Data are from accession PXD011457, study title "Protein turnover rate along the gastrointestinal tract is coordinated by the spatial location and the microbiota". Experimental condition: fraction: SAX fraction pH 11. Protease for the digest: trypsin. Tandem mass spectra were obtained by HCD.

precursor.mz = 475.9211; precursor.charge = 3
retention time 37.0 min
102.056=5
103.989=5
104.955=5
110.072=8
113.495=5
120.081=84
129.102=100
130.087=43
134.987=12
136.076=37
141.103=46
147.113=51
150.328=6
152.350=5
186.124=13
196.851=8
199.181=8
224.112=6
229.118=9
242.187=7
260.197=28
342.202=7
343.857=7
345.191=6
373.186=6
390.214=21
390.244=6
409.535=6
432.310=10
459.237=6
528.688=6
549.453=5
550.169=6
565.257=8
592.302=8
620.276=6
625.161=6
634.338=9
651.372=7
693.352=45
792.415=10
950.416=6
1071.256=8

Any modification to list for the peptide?
No, there is none to report.

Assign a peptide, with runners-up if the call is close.
KFNPFVTSDRSK, probability 0.99

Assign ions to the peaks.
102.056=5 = none
103.989=5 = none
104.955=5 = none
110.072=8 = none
113.495=5 = none
120.081=84 = imm F
129.102=100 = y1-H2O
130.087=43 = y1-NH3
134.987=12 = none
136.076=37 = none
141.103=46 = none
147.113=51 = y1
150.328=6 = none
152.350=5 = none
186.124=13 = none
196.851=8 = none
199.181=8 = none
224.112=6 = none
229.118=9 = none
242.187=7 = none
260.197=28 = none
342.202=7 = none
343.857=7 = none
345.191=6 = none
373.186=6 = b3-NH3
390.214=21 = b3
390.244=6 = y3
409.535=6 = none
432.310=10 = none
459.237=6 = none
528.688=6 = none
549.453=5 = none
550.169=6 = none
565.257=8 = none
592.302=8 = y5
620.276=6 = none
625.161=6 = none
634.338=9 = b5
651.372=7 = none
693.352=45 = y6
792.415=10 = y7
950.416=6 = none
1071.256=8 = none

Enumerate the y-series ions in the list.
y1, y3, y5, y6 and y7.

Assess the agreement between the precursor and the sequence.
By calculation the m/z is 475.9210, which means an error of +0.2 ppm.